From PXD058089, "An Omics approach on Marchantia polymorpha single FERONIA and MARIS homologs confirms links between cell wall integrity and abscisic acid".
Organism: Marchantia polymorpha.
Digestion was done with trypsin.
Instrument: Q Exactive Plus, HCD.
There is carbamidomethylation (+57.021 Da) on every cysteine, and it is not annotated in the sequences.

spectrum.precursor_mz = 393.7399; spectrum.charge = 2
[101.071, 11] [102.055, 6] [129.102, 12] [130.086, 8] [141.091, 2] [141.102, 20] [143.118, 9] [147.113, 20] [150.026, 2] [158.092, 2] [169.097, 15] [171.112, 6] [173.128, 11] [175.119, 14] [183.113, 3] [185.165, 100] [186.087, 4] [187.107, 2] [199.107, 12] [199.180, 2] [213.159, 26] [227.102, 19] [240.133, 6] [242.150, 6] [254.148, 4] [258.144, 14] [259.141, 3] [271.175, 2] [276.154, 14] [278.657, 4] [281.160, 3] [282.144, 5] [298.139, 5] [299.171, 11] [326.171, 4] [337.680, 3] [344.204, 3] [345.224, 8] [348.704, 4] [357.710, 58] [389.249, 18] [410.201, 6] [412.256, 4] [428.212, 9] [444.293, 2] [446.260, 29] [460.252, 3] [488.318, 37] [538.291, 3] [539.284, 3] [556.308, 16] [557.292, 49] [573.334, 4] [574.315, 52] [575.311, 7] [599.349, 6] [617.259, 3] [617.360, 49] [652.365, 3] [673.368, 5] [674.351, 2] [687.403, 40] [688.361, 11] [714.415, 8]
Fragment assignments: y1 +K 147.113, y2 +E 276.154, y4 +GI 446.260, y5 +Q 574.315, y6 +L 687.403, y6(2+) 344.204, b2 +VL 213.159, y1-18 129.102, y1-17 130.086, y2-18 258.144, y5-18 556.308, y5-17 557.292, y5-18(2+) 278.657, a2 185.165, int(GI-28) 143.118, int(QG-28) 158.092, int(GI) 171.112, int(QG) 186.087, int(LQ) 242.150, int(LQG) 299.171, int(LQGI) 412.256, int(QGIE) 428.212, imm Q 101.071, imm E 102.055
Peptide: VLQGIEK [0.80]; alternatively VIQGIEK [0.15]
Leucine and isoleucine cannot be told apart here.
Measured neutral mass: 785.465 Da